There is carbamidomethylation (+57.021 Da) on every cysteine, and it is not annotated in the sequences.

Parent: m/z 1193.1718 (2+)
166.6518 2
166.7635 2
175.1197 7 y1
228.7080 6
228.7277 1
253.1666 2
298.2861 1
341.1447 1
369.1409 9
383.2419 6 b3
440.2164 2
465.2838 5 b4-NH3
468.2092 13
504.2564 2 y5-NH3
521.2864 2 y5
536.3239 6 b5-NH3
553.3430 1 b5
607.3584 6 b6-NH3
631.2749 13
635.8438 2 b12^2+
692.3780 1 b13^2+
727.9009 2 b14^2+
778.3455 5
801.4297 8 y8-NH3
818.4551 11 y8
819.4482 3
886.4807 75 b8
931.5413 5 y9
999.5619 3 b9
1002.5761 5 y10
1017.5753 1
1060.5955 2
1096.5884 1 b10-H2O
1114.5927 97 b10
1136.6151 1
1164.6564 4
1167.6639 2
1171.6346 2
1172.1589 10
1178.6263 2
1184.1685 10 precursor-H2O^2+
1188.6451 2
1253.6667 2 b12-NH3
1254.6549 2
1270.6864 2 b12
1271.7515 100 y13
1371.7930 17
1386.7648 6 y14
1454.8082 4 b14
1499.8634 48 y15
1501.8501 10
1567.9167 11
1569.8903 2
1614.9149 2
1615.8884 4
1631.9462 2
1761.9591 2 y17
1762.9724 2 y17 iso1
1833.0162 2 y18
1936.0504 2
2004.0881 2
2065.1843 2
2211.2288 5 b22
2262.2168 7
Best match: (ac)-ALRVAAFDLDGVLALPSIAGAFR
Match probability: 0.99
Other candidates: none close
Mods: acetylation on the N-terminus
Monoisotopic mass: 2384.3216 Da
Share of listed intensity explained: 74%
Bond coverage: 12 of 22
Protein's organism: Mus musculus
Order not shown by the fragments: A1-R3, V4-A5, F7-D8, G11-V12, P16-I18, A19-F22

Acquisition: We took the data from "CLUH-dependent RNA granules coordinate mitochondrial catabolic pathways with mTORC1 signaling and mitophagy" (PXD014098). In terms of species, the sample is from Mus musculus. Recorded for this sample: material: primary hepatocytes; genotype: liver-specific Cluh knockout. Digestion enzyme: trypsin. Fragmentation: HCD; instrument: Q Exactive.